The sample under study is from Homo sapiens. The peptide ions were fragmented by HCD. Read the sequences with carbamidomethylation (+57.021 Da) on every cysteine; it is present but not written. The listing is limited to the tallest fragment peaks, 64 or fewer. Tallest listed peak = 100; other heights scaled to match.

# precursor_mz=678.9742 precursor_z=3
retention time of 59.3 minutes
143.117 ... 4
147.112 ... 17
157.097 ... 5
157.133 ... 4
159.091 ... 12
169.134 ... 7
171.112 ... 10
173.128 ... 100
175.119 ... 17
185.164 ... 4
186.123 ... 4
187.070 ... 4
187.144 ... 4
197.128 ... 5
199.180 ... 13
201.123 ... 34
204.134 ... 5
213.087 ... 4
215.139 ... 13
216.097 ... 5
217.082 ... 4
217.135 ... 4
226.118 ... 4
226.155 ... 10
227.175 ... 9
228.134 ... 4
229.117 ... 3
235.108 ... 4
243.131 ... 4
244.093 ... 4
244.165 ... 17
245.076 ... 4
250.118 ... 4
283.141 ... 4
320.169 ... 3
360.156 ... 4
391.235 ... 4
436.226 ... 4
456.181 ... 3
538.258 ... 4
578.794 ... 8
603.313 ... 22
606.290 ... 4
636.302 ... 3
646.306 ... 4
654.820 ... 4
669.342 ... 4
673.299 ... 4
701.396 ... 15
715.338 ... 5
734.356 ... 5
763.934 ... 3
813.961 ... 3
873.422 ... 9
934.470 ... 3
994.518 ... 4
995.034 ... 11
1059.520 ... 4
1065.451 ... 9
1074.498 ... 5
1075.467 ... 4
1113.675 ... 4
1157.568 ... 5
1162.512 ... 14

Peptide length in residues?
Number of residues: 17.

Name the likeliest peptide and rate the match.
SIDEKNWPSDEMPDFPK, 0.99

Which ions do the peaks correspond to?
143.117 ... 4 ?
147.112 ... 17 y_1
157.097 ... 5 ?
157.133 ... 4 ?
159.091 ... 12 immonium W
169.134 ... 7 ?
171.112 ... 10 ?
173.128 ... 100 a_2
175.119 ... 17 ?
185.164 ... 4 ?
186.123 ... 4 ?
187.070 ... 4 ?
187.144 ... 4 ?
197.128 ... 5 ?
199.180 ... 13 ?
201.123 ... 34 b_2
204.134 ... 5 ?
213.087 ... 4 PD internal
215.139 ... 13 ?
216.097 ... 5 ?
217.082 ... 4 DE-CO internal
217.135 ... 4 ?
226.118 ... 4 ?
226.155 ... 10 y_2-H2O
227.175 ... 9 ?
228.134 ... 4 ?
229.117 ... 3 ID internal
235.108 ... 4 ?
243.131 ... 4 ?
244.093 ... 4 ?
244.165 ... 17 y_2
245.076 ... 4 DE internal
250.118 ... 4 ?
283.141 ... 4 ?
320.169 ... 3 ?
360.156 ... 4 PDF internal
391.235 ... 4 y_3
436.226 ... 4 ?
456.181 ... 3 ?
538.258 ... 4 ?
578.794 ... 8 ?
603.313 ... 22 y_5
606.290 ... 4 ?
636.302 ... 3 ?
646.306 ... 4 ?
654.820 ... 4 ?
669.342 ... 4 ?
673.299 ... 4 prec-NH3^3+
701.396 ... 15 ?
715.338 ... 5 ?
734.356 ... 5 y_6
763.934 ... 3 ?
813.961 ... 3 ?
873.422 ... 9 b_7
934.470 ... 3 ?
994.518 ... 4 ?
995.034 ... 11 ?
1059.520 ... 4 ?
1065.451 ... 9 y_9
1074.498 ... 5 ?
1075.467 ... 4 ?
1113.675 ... 4 ?
1157.568 ... 5 ?
1162.512 ... 14 y_10

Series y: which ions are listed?
y1, y2, y3, y5, y6, y9 and y10.

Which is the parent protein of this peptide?
Rho GTPase-activating protein 1 (ARHGAP1, Q07960), residues 27 to 43.